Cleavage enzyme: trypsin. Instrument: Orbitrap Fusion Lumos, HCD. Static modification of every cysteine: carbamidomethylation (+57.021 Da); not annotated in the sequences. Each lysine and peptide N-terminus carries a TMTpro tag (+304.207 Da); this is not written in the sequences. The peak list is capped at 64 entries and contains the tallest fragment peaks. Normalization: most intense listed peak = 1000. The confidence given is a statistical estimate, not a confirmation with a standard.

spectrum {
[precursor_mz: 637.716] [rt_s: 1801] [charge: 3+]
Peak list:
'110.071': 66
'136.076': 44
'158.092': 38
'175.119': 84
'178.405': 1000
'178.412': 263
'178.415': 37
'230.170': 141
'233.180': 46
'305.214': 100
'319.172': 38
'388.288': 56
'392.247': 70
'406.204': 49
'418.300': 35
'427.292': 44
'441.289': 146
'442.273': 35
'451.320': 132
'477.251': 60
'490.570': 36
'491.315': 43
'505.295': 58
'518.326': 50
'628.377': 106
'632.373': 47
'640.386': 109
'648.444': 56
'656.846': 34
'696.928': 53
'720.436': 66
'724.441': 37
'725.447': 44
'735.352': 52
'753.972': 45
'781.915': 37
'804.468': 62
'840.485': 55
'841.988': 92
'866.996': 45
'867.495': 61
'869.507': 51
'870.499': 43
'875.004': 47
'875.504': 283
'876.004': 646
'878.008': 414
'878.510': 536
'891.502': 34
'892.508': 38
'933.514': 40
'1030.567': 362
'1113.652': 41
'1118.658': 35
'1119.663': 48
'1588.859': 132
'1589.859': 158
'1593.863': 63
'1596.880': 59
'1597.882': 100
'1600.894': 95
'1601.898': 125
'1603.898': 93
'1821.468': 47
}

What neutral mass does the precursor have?
1910.126 Da = 3 × (m/z − 1.00728).

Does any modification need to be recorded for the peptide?
Modifications to report: none.

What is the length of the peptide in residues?
13 residues in total.

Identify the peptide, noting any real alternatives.
SGKPGPFLLSGSR, 0.99

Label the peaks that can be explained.
158.092: y1-NH3
175.119: y1
305.214: whole tag
319.172: y3
392.247: b1
406.204: y4
441.289: b3²⁺
518.326: b5²⁺
632.373: y6
640.386: b7²⁺
696.928: b8²⁺
933.514: y9
1030.567: y10

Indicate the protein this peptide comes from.
Platelet-activating factor acetylhydrolase IB subunit beta (PAFAH1B1, P43034), residues 304 to 316.

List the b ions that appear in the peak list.
b1, b3, b5, b7 and b8.